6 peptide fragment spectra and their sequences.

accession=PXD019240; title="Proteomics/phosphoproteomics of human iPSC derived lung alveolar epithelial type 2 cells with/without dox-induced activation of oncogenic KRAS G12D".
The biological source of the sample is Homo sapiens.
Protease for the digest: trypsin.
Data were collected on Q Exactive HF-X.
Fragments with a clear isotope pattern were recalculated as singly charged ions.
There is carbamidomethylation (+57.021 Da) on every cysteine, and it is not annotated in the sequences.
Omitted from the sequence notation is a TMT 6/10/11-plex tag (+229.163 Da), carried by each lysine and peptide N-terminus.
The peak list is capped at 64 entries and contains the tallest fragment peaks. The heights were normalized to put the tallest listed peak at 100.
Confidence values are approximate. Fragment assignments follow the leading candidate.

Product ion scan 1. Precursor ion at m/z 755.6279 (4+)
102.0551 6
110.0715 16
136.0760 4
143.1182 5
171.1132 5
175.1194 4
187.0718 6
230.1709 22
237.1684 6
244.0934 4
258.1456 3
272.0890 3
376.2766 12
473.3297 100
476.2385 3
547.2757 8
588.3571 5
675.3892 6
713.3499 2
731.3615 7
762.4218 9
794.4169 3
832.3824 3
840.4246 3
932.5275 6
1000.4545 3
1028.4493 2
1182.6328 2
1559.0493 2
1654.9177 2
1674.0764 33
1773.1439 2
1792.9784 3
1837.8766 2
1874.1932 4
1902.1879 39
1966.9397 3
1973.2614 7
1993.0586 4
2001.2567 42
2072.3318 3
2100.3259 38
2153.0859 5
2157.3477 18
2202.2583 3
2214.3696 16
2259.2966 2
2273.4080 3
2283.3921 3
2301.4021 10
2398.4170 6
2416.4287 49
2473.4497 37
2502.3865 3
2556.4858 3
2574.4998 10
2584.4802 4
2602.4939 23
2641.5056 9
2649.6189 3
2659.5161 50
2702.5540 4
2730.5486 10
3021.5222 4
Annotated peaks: 175.1194 (y(1)); 794.4169 (y(6)); 1182.6328 (y(9)); 1654.9177 (y(11)); 476.2385 (b(2)); 547.2757 (b(3)); 731.3615 (b(5)); 1028.4493 (b(7)); 1837.8766 (b(12)); 713.3499 (b(5)-H2O); 1000.4545 (a(7)); 102.0551 (imm(E)); 110.0715 (imm(H)); 136.0760 (imm(Y)); 230.1709 (cleaved tag)
Rank 1: DMAPSHCAEHKDQFLQLSQYR
How sure: 90%
Alternatives: none in contention

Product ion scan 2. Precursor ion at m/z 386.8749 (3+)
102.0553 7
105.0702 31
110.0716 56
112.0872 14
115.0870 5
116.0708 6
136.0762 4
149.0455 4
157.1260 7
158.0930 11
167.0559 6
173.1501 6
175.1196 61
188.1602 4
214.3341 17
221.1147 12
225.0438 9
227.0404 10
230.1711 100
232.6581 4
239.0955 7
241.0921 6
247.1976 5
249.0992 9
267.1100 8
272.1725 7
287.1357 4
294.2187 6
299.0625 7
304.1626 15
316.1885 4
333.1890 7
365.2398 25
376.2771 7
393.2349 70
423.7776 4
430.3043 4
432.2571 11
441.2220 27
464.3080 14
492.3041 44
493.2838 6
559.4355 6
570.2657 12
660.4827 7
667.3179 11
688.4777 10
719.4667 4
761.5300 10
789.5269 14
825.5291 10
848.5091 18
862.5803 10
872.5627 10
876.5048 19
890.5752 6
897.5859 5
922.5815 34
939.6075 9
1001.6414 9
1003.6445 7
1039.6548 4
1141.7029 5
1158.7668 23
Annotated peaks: 175.1196 (y(1)); 304.1626 (y(2)); 441.2220 (y(3)); 221.1147 (y(3)^2); 570.2657 (y(4)); 667.3179 (y(5)); 393.2349 (b(1)); 492.3041 (b(2)); 158.0930 (y(1)-NH3); 287.1357 (y(2)-NH3); 365.2398 (a(1)); 464.3080 (a(2)); 102.0553 (imm(E)); 110.0716 (imm(H)); 112.0872 (imm(R-NH3)); 136.0762 (imm(Y)); 230.1711 (cleaved tag)
Rank 1: YVPEHER
How sure: 99%
Alternatives: none in contention

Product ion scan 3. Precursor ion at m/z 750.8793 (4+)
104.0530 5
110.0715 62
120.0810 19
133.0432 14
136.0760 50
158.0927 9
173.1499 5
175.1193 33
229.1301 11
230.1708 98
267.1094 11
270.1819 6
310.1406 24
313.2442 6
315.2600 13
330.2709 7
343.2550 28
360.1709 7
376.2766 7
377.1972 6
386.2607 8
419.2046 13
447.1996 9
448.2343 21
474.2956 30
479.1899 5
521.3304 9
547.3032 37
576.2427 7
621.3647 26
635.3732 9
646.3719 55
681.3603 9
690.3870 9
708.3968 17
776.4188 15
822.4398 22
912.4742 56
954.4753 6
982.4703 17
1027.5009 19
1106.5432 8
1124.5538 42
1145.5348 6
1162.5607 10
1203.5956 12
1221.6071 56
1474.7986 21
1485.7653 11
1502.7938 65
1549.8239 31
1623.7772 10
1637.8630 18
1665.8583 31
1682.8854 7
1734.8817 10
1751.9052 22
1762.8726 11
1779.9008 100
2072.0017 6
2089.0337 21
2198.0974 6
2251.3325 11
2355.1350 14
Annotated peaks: 175.1193 (y(1)); 377.1972 (y(3)); 448.2343 (y(4)); 547.3032 (y(5)); 646.3719 (y(6)); 912.4742 (y(8)); 1027.5009 (y(9)); 1124.5538 (y(10)); 1221.6071 (y(11)); 343.2550 (b(1)); 474.2956 (b(2)); 621.3647 (b(3)); 708.3968 (b(4)); 822.4398 (b(5)); 982.4703 (b(6)); 1145.5348 (b(7)); 1502.7938 (b(8)); 1665.8583 (b(9)); 1779.9008 (b(10)); 2089.0337 (b(13)); 2355.1350 (b(15)); 158.0927 (y(1)-NH3); 229.1301 (y(2)-NH3); 360.1709 (y(3)-NH3); 1106.5432 (y(10)-H2O); 1203.5956 (y(11)-H2O); 690.3870 (b(4)-H2O); 1485.7653 (b(8)-NH3); 1762.8726 (b(10)-NH3); 2072.0017 (b(13)-NH3); 315.2600 (a(1)); 954.4753 (a(6)); 1474.7986 (a(8)); 1637.8630 (a(9)); 1751.9052 (a(10)); 267.1094 (HE internal); 270.1819 (VVA internal); 310.1406 (PPD internal); 447.1996 (PPDH internal); 479.1899 (PDHE internal); 521.3304 (YK internal); 576.2427 (PPDHE internal); 635.3732 (KYN internal); 681.3603 (CYK internal); 104.0530 (imm(M)); 110.0715 (imm(H)); 120.0810 (imm(F)); 133.0432 (imm(C(cam))); 136.0760 (imm(Y)); 230.1708 (cleaved tag)
Rank 1: LMFSNCYKYNPPDHEVVAMAR
How sure: 99%
Alternatives: none in contention

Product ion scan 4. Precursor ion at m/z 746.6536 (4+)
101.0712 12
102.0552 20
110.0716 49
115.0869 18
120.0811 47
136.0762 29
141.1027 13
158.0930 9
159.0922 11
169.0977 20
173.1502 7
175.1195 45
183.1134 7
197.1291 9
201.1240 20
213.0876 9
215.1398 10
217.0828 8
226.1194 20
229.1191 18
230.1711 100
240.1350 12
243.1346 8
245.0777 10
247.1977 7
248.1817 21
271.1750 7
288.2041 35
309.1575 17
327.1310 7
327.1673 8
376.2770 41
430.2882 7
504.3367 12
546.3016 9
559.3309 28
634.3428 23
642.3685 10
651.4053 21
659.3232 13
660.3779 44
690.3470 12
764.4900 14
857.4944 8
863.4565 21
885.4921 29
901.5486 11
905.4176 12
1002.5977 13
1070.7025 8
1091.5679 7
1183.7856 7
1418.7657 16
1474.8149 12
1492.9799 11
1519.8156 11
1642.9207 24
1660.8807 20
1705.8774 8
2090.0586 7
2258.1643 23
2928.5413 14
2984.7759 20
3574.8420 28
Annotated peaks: 376.2770 (y(1)); 504.3367 (y(2)); 651.4053 (y(3)); 764.4900 (y(4)); 901.5486 (y(5)); 1002.5977 (y(6)); 430.2882 (b(2)); 559.3309 (b(3)); 660.3779 (b(4)); 885.4921 (b(6)); 642.3685 (b(4)-H2O); 857.4944 (a(6)); 240.1350 (PAA internal); 309.1575 (TPQ-H2O internal); 327.1310 (PDN internal); 327.1673 (TPQ internal); 101.0712 (imm(Q)); 102.0552 (imm(E)); 110.0716 (imm(H)); 120.0811 (imm(F)); 230.1711 (cleaved tag)
Rank 1: SLETPQPAASLPDNTMVTHLFQK
How sure: 90%
Alternatives: none in contention

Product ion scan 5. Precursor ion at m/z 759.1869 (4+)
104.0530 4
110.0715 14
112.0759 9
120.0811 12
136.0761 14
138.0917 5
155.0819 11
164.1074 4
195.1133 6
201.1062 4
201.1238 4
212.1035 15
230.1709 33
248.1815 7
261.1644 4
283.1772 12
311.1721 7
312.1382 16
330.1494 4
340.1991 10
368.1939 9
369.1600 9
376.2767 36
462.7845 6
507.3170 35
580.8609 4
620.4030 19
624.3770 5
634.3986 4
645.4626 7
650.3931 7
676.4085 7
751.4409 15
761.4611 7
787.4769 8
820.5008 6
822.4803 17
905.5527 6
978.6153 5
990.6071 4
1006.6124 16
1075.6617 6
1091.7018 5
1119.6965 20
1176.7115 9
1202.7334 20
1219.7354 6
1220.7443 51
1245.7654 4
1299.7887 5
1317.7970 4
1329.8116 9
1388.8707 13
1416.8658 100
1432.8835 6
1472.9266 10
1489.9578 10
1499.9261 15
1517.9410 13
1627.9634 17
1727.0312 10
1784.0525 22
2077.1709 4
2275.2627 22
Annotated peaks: 376.2767 (y(1)); 507.3170 (y(2)); 620.4030 (y(3)); 751.4409 (y(4)); 822.4803 (y(5)); 1006.6124 (b(5)); 1119.6965 (b(6)); 1220.7443 (b(7)); 1317.7970 (b(8)); 1416.8658 (b(9)); 1627.9634 (b(12)); 1727.0312 (b(13)); 1784.0525 (b(14)); 1202.7334 (b(7)-H2O); 1299.7887 (b(8)-H2O); 650.3931 (b(8)-H2O^2); 978.6153 (a(5)); 1091.7018 (a(6)); 1388.8707 (a(9)); 155.0819 (PG internal); 201.1238 (TV internal); 212.1035 (PGG internal); 311.1721 (VPGG internal); 312.1382 (PMT-H2O internal); 330.1494 (PMT internal); 368.1939 (PGGVG internal); 104.0530 (imm(M)); 136.0761 (imm(Y)); 230.1709 (cleaved tag)
Rank 1: QKAGYITPVPGGVGPMTVAMLMK
How sure: 99%
Alternatives: none in contention

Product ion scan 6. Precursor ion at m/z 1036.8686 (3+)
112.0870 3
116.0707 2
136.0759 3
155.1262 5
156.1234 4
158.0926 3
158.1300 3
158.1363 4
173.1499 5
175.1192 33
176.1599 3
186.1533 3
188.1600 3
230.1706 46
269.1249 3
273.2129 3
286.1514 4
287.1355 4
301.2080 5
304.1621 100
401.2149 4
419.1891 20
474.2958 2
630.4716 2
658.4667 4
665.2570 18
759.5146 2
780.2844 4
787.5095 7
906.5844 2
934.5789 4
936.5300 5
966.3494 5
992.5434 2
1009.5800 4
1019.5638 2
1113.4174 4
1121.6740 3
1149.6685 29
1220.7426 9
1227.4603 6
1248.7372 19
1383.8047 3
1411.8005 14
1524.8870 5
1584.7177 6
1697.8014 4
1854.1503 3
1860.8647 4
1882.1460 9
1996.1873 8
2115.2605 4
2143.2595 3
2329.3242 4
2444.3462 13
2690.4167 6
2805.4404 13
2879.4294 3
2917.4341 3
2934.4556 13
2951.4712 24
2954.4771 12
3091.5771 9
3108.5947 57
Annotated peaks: 175.1192 (y(1)); 304.1621 (y(2)); 419.1891 (y(3)); 665.2570 (y(5)); 780.2844 (y(6)); 966.3494 (y(8)); 1113.4174 (y(9)); 1227.4603 (y(10)); 1584.7177 (y(11)); 1697.8014 (y(12)); 1860.8647 (y(13)); 301.2080 (b(1)); 658.4667 (b(2)); 787.5095 (b(3)); 934.5789 (b(4)); 1149.6685 (b(6)); 1248.7372 (b(7)); 1411.8005 (b(8)); 1524.8870 (b(9)); 1882.1460 (b(10)); 1996.1873 (b(11)); 2143.2595 (b(12)); 2329.3242 (b(14)); 2444.3462 (b(15)); 2690.4167 (b(17)); 2805.4404 (b(18)); 158.0926 (y(1)-NH3); 286.1514 (y(2)-H2O); 287.1355 (y(2)-NH3); 2917.4341 (b(19)-NH3); 273.2129 (a(1)); 630.4716 (a(2)); 759.5146 (a(3)); 906.5844 (a(4)); 1121.6740 (a(6)); 1220.7426 (a(7)); 1383.8047 (a(8)); 1854.1503 (a(10)); 2115.2605 (a(12)); 3108.5947 (p); 112.0870 (imm(R-NH3)); 136.0759 (imm(Y)); 230.1706 (cleaved tag)
Rank 1: AKEFTNVYIKNFGEDMDDER
How sure: 99%
Alternatives: none in contention